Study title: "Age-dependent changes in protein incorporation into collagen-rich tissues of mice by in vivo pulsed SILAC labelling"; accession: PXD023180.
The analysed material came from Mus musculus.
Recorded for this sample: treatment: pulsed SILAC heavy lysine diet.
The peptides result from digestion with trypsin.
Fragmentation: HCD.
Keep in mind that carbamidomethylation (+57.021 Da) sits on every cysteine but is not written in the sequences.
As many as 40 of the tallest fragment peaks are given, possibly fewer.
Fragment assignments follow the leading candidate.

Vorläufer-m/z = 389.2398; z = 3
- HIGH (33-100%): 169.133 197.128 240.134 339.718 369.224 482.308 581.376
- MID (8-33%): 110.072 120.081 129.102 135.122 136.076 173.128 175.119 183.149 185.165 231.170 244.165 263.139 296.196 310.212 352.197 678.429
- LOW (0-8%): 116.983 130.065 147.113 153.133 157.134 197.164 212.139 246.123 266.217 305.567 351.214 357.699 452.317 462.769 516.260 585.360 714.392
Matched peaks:
y1-H2O	129.10
imm. H	110.07
imm. F	120.08
y2	244.17
b4	452.32
y6++	357.70
y1	147.11
y6	714.39
y8++	462.77
Best hit: KIPLHVFSPK (35%); another sequence or form (65%)